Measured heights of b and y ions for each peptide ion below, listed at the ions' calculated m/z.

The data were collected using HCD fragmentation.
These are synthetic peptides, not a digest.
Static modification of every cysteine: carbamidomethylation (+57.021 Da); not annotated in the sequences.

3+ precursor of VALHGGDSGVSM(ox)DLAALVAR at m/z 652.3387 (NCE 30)
  171.1128(800) b2
  175.1190(1400) y1
  246.1561(1200) y2
  284.1969(600) b3
  345.2245(1600) y3
  421.2558(700) b4
  458.3085(2300) y4
  478.2773(300) b5
  529.3456(5801) y5
  531.7842(600) y10++
  564.2611(300) b12++
  600.3828(10000) y6
  621.7746(2700) b13++
  650.3256(700) b7
  678.3167(700) b14++
  713.4669(2100) y7
  713.8352(300) b15++
  737.3577(800) b8
  794.3792(3301) b9
  828.4938(4099) y8
  836.4096(400) y17++
  893.4476(5601) b10
  975.5292(800) y9
  980.4796(1200) b11
  1062.5612(1200) y10
  1242.5419(1500) b13

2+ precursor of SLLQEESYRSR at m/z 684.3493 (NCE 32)
  175.1190(5898) y1
  201.1234(10000) b2
  262.1510(2600) y2
  314.2074(2600) b3
  334.6774(1000) y5++
  399.1987(3999) y6++
  442.2660(900) b4
  527.7493(3401) y8++
  571.3086(700) b5
  584.2913(9199) y9++
  640.8333(1801) y10++
  668.3475(2500) y5
  797.3900(2100) y6
  926.4326(2100) y7
  1054.4912(2100) y8
  1193.5797(1700) b10

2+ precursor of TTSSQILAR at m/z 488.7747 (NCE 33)
  175.1190(700) y1
  203.1026(1801) b2
  246.1561(1000) y2
  359.2401(1899) y3
  472.3242(2600) y4
  600.3828(1700) y5
  687.4148(3201) y6
  774.4468(10000) y7
  875.4945(700) y8

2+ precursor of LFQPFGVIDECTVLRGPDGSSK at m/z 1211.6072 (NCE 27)
  261.1598(500) b2
  378.1983(1200) y4
  389.2183(800) b3
  590.2780(300) y6
  647.2995(500) y7
  789.4294(600) b7
  895.4411(500) y17++
  902.5134(400) b8
  916.4847(500) y9
  968.9753(400) y18++
  1017.5016(10000) y19++
  1081.5310(1400) y20++
  1146.5830(300) b10
  1155.0652(1000) y21++
  1405.6740(1100) y13
  1520.7009(800) y14
  1633.7850(1600) y15
  1732.8534(300) y16
  1789.8749(700) y17

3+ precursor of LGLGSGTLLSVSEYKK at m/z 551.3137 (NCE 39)
  147.1128(2000) y1
  171.1128(5098) b2
  275.2078(3701) y2
  284.1605(100) y4++
  284.1969(500) b3
  327.6765(200) y5++
  341.2183(200) b4
  420.7267(200) y7++
  438.2711(4299) y3
  477.2687(300) y8++
  485.2718(200) b6
  533.8108(200) y9++
  567.3137(1200) y4
  584.3346(200) y10++
  586.3195(700) b7
  612.8453(200) y11++
  654.3457(6201) y5
  656.3614(400) y12++
  684.8721(600) y13++
  699.4036(400) b8
  753.4141(2800) y6
  769.9249(300) y15++
  840.4462(10000) y7
  953.5302(5601) y8
  1066.6143(2100) y9
  1167.6620(600) y10
  1224.6835(900) y11
  1311.7155(200) y12
  1368.7369(700) y13